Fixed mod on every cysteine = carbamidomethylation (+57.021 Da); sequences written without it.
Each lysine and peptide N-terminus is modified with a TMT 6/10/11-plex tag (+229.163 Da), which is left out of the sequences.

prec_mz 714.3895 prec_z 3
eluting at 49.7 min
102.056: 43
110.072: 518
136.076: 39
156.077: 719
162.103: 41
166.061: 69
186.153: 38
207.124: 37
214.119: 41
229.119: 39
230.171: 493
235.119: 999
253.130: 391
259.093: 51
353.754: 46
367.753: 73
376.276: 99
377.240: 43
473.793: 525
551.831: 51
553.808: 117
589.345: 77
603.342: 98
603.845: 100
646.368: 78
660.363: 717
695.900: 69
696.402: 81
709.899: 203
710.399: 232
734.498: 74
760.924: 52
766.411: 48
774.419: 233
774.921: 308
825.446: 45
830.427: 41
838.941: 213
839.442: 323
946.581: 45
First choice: FKPDCVNVEEVLPH
Estimated probability: 0.99
Elemental formula: C91[13C]8H155N21[15N]2O27S
Calculated monoisotopic mass: 2140.1393 Da
Precursor mass error: +3.5 ppm
Share of listed intensity explained: 88%
Backbone bonds with an ion: 11 of 13
Protein's organism: Mus musculus
Peptide ends: one end was not made by the enzyme
Fragment matches:
102.056: imm. E
110.072: imm. H
156.077: y1
214.119: internal VN
229.119: internal VE
230.171: whole tag
235.119: y2-H2O
253.130: y2
259.093: internal EE
367.753: b2(2+)
377.240: b1
473.793: b4(2+)
553.808: b5(2+)
603.342: b6(2+)
603.845: b6(2+) iso1
660.363: b7(2+)
709.899: b8(2+)
710.399: b8(2+) iso1
734.498: b2
774.419: b9(2+)
774.921: b9(2+) iso1
830.427: b10-NH3(2+)
838.941: b10(2+)
839.442: b10(2+) iso1
946.581: b4

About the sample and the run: Sample organism: Mus musculus. The sample: strain: C57BL/6 background; material: tibialis anterior muscle; health: mixed: healthy and Duchenne muscular dystrophy models; time: 80 weeks of age; multiplexed genotypes: wild type, mdx, mdx52 (3 mice each); fraction: IEF fraction 61. Digestion enzyme: trypsin. How were the spectra acquired? On Q Exactive, using HCD.